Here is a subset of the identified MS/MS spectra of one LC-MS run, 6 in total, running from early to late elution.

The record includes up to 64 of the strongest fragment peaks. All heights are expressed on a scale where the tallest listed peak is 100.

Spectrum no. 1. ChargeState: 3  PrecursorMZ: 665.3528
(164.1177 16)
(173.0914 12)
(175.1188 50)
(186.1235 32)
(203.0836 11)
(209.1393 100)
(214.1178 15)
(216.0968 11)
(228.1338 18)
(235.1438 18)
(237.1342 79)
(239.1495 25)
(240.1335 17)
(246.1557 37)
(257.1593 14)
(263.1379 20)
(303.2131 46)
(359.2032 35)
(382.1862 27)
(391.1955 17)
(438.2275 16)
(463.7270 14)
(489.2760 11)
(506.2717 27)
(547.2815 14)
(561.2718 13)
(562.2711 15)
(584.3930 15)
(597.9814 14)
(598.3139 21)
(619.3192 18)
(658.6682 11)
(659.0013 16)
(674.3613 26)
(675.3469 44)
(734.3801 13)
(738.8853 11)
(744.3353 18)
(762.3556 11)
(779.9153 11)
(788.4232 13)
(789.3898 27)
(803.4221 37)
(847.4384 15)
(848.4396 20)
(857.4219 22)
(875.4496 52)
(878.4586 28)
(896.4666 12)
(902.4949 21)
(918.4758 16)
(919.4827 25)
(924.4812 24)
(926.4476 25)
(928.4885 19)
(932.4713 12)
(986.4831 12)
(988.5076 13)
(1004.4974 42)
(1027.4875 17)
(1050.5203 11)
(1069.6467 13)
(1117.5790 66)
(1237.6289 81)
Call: HVYVQKPLTHDIWEAR at M+2 (probable)
Bonds covered: 9 of 15
Order not shown by the fragments: H1-V2, Y3-K6, P7-L8, W13-E14
Peak identities: y1 175.1188, y2 246.1557, y4 561.2718, y5 674.3613, y6 789.3898, y7 926.4476, y7++ 463.7270, y8 1027.4875, y10 1237.6289, y10++ 619.3192, y14++ 878.4586, b2 237.1342, y12-NH3++ 738.8853, y13-NH3++ 788.4232, y15-NH3++ 919.4827, b3-H2O 382.1862, a2 209.1393, int YVQ 391.1955, y4 13C 562.2711

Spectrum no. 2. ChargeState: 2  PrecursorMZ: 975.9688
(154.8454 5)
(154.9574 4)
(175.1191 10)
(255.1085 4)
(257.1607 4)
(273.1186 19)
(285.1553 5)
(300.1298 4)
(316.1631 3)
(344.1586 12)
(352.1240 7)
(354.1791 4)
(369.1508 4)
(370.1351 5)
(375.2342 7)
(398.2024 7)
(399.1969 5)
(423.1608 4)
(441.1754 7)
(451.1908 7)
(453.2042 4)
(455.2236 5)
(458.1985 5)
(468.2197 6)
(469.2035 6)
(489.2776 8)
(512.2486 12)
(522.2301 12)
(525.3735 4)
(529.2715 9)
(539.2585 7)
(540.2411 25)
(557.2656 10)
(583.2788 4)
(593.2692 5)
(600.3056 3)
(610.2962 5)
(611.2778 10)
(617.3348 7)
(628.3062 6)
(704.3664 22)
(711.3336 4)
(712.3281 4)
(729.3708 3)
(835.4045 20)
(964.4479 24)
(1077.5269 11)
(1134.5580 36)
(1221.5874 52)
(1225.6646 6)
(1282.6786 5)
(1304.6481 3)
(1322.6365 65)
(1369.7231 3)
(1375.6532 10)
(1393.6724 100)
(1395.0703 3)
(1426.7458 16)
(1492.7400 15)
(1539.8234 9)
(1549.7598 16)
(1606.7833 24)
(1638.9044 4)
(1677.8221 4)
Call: ASNAGGVATSGLEMSQNSLR at M+1 (confident)
Bonds covered: 16 of 19
Order not shown by the fragments: A1-N3, S18-L19
Peak identities: y1 175.1191, y3 375.2342, y4 489.2776, y5 617.3348, y6 704.3664, y7 835.4045, y8 964.4479, y9 1077.5269, y10 1134.5580, y11 1221.5874, y12 1322.6365, y13 1393.6724, y14 1492.7400, y15 1549.7598, y16 1606.7833, y17 1677.8221, b3 273.1186, b4 344.1586, b6 458.1985, b7 557.2656, b8 628.3062, y5-NH3 600.3056, y13-H2O 1375.6532, b3-H2O 255.1085, b6-NH3 441.1754, b7-H2O 539.2585, b7-NH3 540.2411, b8-H2O 610.2962, b8-NH3 611.2778, b9-NH3 712.3281, a4 316.1631, a7 529.2715, int AGGV 285.1553, int NAGG 300.1298

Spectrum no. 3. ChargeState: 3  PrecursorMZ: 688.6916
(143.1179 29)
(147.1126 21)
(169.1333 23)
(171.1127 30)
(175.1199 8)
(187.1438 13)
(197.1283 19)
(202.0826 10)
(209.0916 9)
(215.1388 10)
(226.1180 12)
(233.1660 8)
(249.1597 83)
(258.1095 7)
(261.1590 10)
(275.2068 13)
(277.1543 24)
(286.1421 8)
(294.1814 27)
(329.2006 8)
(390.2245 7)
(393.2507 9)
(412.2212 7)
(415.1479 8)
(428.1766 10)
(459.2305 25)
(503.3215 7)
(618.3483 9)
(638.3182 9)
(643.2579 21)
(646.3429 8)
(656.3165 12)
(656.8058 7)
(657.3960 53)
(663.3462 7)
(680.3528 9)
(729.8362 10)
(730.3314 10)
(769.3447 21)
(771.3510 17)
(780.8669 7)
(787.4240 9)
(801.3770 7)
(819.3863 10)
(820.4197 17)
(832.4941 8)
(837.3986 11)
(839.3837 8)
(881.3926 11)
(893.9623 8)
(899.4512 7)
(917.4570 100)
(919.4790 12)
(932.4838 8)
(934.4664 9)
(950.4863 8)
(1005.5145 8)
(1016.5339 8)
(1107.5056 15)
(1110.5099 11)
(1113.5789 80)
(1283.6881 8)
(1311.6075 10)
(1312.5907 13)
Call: YLSSTLN(+0.98)GLPVPSDDIDKK at M+1 (probable)
Bonds covered: 11 of 18
Order not shown by the fragments: Y1-L2, S3-N7, S13-D14, I16-D17
Peak identities: y1 147.1126, y2 275.2068, y4 503.3215, y5 618.3483, y7 820.4197, y8 917.4570, y8++ 459.2305, y9 1016.5339, y10 1113.5789, y12 1283.6881, y17++ 893.9623, b2 277.1543, b8 837.3986, b9 950.4863, y8-H2O 899.4512, b8-H2O 819.3863, b9-H2O 932.4838, a2 249.1597, int GL-CO 143.1179, int PV-CO 169.1333, int GL 171.1127, int TL-CO 187.1438, int PV 197.1283, int TL 215.1388, int LN(+0.98)G 286.1421, int PVP 294.1814, int PSDD 415.1479, int PSDDID 643.2579

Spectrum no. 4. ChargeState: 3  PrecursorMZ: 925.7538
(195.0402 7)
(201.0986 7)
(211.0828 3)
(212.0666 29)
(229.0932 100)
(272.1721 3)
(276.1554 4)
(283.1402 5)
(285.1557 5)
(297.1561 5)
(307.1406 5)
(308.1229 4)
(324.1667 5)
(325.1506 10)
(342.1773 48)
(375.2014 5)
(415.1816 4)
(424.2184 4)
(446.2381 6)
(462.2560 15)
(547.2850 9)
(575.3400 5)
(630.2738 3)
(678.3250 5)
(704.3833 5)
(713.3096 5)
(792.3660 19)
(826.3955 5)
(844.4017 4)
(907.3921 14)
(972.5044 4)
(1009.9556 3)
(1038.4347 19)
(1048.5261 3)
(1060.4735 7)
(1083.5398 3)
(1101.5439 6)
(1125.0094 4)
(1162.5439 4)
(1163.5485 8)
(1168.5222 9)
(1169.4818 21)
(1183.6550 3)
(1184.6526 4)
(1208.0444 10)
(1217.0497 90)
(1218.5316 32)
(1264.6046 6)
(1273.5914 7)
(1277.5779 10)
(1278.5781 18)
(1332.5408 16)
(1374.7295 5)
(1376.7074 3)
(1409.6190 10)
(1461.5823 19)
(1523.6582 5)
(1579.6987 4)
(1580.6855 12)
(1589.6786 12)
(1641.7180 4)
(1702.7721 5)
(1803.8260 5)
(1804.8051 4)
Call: NNLPSETSQTLKEYMMDNMTAAER at M+1 (confident)
Bonds covered: 19 of 23
Order not shown by the fragments: S8-Q9, A22-R24
Peak identities: y3 375.2014, y4 446.2381, y5 547.2850, y6 678.3250, y7 792.3660, y8 907.3921, y9 1038.4347, y10 1169.4818, y11 1332.5408, y12 1461.5823, y13 1589.6786, y14 1702.7721, y15 1803.8260, y17++ 1009.9556, y18++ 1060.4735, y19++ 1125.0094, y20++ 1168.5222, y21++ 1217.0497, y22++ 1273.5914, b2 229.0932, b3 342.1773, y21-H2O++ 1208.0444, b2-H2O 211.0828, b2-NH3 212.0666, b3-H2O 324.1667, b3-NH3 325.1506, a2 201.0986, int PSET 415.1816, int PSETSQ 630.2738

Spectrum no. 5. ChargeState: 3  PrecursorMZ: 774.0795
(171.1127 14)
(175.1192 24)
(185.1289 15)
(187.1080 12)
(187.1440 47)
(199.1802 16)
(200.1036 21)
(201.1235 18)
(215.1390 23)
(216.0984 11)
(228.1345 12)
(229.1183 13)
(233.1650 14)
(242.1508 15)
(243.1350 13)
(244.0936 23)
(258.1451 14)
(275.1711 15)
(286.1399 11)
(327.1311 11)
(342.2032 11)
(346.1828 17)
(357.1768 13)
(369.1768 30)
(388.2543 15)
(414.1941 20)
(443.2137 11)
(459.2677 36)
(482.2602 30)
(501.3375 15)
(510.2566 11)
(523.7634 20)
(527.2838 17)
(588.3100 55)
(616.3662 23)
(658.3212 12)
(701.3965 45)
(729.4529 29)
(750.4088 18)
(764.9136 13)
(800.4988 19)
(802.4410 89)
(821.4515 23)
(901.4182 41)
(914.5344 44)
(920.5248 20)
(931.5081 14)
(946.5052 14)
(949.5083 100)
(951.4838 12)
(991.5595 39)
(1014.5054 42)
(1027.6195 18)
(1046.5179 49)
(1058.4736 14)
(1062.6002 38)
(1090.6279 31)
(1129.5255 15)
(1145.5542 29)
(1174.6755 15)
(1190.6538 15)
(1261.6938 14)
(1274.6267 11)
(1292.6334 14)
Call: STSDDKGPIIMFLNAIDILQK at M+1 (confident)
Bonds covered: 11 of 20
Order not shown by the fragments: S1-I9, Q20-K21
Peak identities: y2 275.1711, y3 388.2543, y4 501.3375, y5 616.3662, y6 729.4529, y7 800.4988, y8 914.5344, y9 1027.6195, y10 1174.6755, b9 901.4182, b10 1014.5054, b11 1145.5542, b12 1292.6334, y2-NH3 258.1451, y12-NH3++ 701.3965, b12-H2O 1274.6267, int IDI 342.2032

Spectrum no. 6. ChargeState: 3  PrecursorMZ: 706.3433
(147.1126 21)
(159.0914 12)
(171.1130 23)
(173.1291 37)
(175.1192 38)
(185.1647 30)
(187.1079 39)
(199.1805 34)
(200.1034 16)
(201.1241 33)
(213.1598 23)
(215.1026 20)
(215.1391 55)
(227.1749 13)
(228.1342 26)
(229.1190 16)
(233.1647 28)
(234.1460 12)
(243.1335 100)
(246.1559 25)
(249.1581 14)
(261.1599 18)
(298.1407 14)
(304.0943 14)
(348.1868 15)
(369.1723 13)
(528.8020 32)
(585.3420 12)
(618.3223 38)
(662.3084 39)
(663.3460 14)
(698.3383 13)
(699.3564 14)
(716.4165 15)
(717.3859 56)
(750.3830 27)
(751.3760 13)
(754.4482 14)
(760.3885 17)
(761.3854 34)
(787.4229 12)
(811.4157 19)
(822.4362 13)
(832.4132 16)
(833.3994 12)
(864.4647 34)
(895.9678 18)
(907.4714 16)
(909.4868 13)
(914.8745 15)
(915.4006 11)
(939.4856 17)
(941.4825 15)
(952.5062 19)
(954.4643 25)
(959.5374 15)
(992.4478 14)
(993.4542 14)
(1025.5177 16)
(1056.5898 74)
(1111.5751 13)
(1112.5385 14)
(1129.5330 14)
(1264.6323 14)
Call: DVTAAGFLNDSAGFSAMINSK at M+1 (confident)
Bonds covered: 10 of 20
Order not shown by the fragments: D1-V2, T3-F7, L8-D10, G13-F14, A16-I18
Peak identities: y1 147.1126, y2 234.1460, y3 348.1868, y6 663.3460, y7 750.3830, y9 954.4643, y10 1025.5177, y11 1112.5385, b2 215.1026, b7 662.3084, b3-H2O 298.1407, b4-H2O 369.1723, a2 187.1079

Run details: The sample comes from Maribacter sp. MAR_2009_72. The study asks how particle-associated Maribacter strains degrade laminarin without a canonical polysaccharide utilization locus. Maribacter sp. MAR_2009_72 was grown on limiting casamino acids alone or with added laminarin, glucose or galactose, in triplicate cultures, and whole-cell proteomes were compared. Cells pelleted, bead-beating lysis, short SDS-PAGE run, in-gel trypsin digestion, C18 desalting; EASY-nLC 1200 with self-packed C18 column, 85 min gradient, Q Exactive HF data-dependent top 15 acquisition, label-free quantification. Recorded for this sample: strain: MAR_2009_72 (DSM 29384); material: cells; medium: HaHa_100V with 0.3 g/L casamino acids; treatment: galactose; dose: 2 g/L; time: harvest at OD600 0.25. The digest was prepared with trypsin. Acquisition: HCD on Q Exactive HF.